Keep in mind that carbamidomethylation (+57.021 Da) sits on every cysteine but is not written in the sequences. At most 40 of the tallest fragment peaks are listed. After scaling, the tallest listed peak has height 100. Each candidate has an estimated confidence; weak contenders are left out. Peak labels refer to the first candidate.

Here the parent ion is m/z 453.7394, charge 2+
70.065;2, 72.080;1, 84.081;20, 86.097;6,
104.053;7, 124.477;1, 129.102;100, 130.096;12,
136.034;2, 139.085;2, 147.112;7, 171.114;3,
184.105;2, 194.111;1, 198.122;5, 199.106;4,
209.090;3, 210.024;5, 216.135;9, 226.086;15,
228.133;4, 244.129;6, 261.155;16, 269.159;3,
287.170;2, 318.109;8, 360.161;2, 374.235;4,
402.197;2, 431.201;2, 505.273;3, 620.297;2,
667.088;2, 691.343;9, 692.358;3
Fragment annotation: y1 at 147.112; y2 at 261.155; y3 at 374.235; y4 at 505.273; y5 at 620.297; y6 at 691.343; b2 at 216.135; b3 at 287.170; b4 at 402.197; y1-H2O at 129.102; y2-NH3 at 244.129; b2-H2O at 198.122; b2-NH3 at 199.106; b3-H2O at 269.159; internal ADM at 318.109; imm(K-NH3) at 84.081; imm(L/I) at 86.097; imm(M) at 104.053
Candidate peptides:
- SKADMLNK (prob. 0.99)
Monoisotopic mass: 905.4641 Da | Mass error: +0.2 ppm | Bond coverage: 6 of 7 | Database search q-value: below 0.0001 | Protein match: Aminopeptidase PepS (pepS, A0A0H2ZQA9) | Position in protein: 200-207 | Taxon: Streptococcus pneumoniae | Precursor neutral mass: 905.464 Da | Stretches of unproven order: S1-K2

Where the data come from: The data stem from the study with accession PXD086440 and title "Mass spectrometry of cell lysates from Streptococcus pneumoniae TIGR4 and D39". The study's record names Streptococcus pneumoniae TIGR4 and Streptococcus pneumoniae D39. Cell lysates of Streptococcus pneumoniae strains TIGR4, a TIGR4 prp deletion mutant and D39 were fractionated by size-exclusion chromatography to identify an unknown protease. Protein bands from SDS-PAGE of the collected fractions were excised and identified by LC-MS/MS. Conditions of this sample: strain: D39; genotype: wild type; material: cell lysate; extract: size-exclusion fractions 4-5, >10 kDa, SDS-PAGE band. The proteins had been digested by trypsin. The instrument in this experiment was Q Exactive HF.